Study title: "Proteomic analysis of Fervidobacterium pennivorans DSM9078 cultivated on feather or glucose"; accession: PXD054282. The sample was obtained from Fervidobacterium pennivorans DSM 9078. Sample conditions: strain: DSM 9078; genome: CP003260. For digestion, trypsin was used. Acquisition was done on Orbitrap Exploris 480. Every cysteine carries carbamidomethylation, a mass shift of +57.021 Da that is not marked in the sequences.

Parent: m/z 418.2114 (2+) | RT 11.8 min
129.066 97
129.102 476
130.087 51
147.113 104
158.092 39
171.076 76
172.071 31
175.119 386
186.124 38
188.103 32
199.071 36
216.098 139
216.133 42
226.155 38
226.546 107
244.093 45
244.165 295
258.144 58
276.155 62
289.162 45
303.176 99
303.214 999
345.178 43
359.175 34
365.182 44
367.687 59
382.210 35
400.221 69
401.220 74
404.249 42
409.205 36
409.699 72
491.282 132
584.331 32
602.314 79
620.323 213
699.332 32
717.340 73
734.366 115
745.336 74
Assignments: 129.102 y1-H2O; 130.087 y1-NH3; 147.113 y1; 188.103 a2; 199.071 b2-NH3; 216.098 b2; 258.144 y2-H2O; 276.155 y2; 345.178 ESK internal; 359.175 y6-NH3++; 367.687 y6++; 404.249 y3; 409.205 p-H2O++; 409.699 p-NH3++; 491.282 y4; 602.314 y5-H2O; 620.323 y5; 717.340 y6-NH3; 734.366 y6
Sequences that fit:
1. TNESKEK, 0.99
PTMs: none
Monoisotopic mass: 834.4083 Da
Matched intensity: 41%
Bond coverage: 6 of 6
Source protein: 3-methyl-2-oxobutanoate hydroxymethyltransferase (panB, H9UEL1)
Protein's organism: Fervidobacterium pennivorans
Neutral mass: 834.408 Da
Order not fixed by the main ion series: none